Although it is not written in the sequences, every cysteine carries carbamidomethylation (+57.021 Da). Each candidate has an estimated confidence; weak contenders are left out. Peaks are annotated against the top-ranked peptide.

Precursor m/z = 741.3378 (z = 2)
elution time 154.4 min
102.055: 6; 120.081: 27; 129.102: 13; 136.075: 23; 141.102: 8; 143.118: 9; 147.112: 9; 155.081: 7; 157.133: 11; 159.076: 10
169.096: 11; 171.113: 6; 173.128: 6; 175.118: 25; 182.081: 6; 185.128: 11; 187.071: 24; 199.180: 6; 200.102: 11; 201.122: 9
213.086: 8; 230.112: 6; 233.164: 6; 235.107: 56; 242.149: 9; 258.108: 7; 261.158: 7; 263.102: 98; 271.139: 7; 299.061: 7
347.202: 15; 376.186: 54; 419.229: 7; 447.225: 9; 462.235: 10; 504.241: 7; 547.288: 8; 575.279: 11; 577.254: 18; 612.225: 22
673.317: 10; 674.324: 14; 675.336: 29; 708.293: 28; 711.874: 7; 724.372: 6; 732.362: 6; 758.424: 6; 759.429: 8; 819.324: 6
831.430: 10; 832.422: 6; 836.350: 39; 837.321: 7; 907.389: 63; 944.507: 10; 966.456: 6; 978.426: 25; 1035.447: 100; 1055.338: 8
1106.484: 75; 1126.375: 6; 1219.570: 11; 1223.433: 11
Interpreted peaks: y1 +R at 175.118, y3 +AT at 347.202, y5 +DD at 577.254, y6 +M at 708.293, y7 +Q at 836.350, y8 +A at 907.389, y9 +A at 978.426, y10 +G at 1035.447, y11 +A at 1106.484, y12 +L at 1219.570, b2 +DF at 263.102, b3 +L at 376.186, b4 +A at 447.225, b5 +G at 504.241, b6 +A at 575.279, y7-NH3 at 819.324, a2 at 235.107, a4 at 419.229, a6 at 547.288, internal-LA-CO at 157.133, internal-DA-CO at 159.076, internal-LA at 185.128, internal-DA at 187.071, internal-AQ at 200.102, internal-FL-CO at 233.164, internal-LAG at 242.149, internal-FL at 261.158, internal-AAQ at 271.139, immonium F at 120.081
Assignment: DFLAGAAQMDDATR [0.99]
Modifications: none; Molecular formula: C61H96N18O23S; Error: -0.4 ppm; Matched intensity: 70%; Bonds covered: 10 of 13; Precursor neutral mass: 1480.661 Da

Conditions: Proteolysis: trypsin. MS instrument: Q Exactive | fragmentation: HCD.